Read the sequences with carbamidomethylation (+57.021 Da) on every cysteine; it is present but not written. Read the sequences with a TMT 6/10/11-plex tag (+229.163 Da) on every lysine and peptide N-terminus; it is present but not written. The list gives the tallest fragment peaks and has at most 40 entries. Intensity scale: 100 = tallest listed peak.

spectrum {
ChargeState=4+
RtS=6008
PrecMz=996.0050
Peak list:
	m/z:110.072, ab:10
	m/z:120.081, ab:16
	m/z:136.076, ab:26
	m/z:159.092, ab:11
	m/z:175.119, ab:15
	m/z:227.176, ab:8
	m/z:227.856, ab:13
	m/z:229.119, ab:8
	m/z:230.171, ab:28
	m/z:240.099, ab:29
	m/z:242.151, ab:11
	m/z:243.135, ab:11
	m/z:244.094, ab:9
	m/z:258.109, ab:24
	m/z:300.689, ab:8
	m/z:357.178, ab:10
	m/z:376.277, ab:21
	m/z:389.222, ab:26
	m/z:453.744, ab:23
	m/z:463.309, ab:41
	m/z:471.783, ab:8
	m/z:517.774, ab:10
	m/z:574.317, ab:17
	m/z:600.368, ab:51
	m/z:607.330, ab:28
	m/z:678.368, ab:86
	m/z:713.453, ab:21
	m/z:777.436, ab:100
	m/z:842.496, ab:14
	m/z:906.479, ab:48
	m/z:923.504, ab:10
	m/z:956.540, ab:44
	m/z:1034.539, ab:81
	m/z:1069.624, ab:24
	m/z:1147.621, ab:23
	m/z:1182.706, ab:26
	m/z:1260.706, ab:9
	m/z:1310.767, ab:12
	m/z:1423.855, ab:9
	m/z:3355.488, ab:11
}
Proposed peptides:
* TFEAVEQLLESASTNADDDEYLQLINEIHSK - 99%
Theoretical neutral mass: 3979.9944 Da
Precursor mass error: -0.9 ppm
Explained intensity: 85%
Bond coverage: 17 of 30
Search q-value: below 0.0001
Residues the ladder does not order: T1-E3, E10-Y21
Peak identities: 110.072 -> Imm-H, 120.081 -> Imm-F, 136.076 -> Imm-Y, 227.176 -> LL internal, 229.119 -> VE internal, 230.171 -> intact tag, 240.099 -> EQ-18 internal, 242.151 -> QL internal, 243.135 -> LE internal, 244.094 -> NE internal, 258.109 -> EQ internal, 300.689 -> y3^2+, 357.178 -> VEQ internal, 376.277 -> y1, 463.309 -> y2, 600.368 -> y3, 607.330 -> b3, 678.368 -> b4, 713.453 -> y4, 777.436 -> b5, 842.496 -> y5, 906.479 -> b6, 956.540 -> y6, 1034.539 -> b7, 1069.624 -> y7, 1147.621 -> b8, 1182.706 -> y8, 1260.706 -> b9, 1310.767 -> y9, 1423.855 -> y10

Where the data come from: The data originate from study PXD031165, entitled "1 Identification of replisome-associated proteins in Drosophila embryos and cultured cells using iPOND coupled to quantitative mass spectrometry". Sampled organism(s): Drosophila melanogaster. Recorded for this sample: extract: iPOND streptavidin pull-down of EdU-labelled nascent chromatin; multiplexed conditions: EdU pulse and thymidine chase replicates. Digestion: trypsin. MS2 fragmentation method: HCD.